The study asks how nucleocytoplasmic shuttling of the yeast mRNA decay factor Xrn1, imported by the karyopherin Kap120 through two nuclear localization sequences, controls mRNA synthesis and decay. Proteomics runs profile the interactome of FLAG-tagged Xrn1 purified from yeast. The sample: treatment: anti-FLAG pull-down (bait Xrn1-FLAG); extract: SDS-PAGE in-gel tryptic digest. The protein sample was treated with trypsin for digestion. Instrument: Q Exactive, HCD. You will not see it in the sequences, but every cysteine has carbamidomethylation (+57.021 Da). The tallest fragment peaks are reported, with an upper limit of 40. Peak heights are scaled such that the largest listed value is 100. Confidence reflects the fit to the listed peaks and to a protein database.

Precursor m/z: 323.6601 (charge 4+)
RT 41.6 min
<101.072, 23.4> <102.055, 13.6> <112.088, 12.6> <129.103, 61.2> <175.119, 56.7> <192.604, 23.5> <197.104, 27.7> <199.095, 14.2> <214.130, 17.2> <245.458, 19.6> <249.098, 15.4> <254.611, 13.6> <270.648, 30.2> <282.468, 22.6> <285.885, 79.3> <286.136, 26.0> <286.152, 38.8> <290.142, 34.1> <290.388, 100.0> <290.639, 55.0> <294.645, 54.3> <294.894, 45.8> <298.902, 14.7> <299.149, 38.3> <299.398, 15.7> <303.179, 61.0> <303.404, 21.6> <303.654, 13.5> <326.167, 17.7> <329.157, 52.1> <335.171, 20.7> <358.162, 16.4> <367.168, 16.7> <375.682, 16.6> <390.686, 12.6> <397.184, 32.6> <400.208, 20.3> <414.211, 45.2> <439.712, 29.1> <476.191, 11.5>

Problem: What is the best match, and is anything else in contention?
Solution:
  GRDM[Oxidation]KEQQQR (99%)

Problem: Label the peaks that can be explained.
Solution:
m/z 175.119: y1
m/z 303.179: y2
m/z 214.130: b2
m/z 329.157: b3
m/z 476.191: b4
m/z 367.168: b6(2+)
m/z 286.152: y2-NH3
m/z 414.211: y3-NH3
m/z 400.208: y6-NH3(2+)
m/z 197.104: b2-NH3
m/z 358.162: b6-H2O(2+)
m/z 101.072: imm(Q)
m/z 102.055: imm(E)
m/z 112.088: imm(R-NH3)

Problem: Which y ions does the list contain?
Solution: y1 and y2.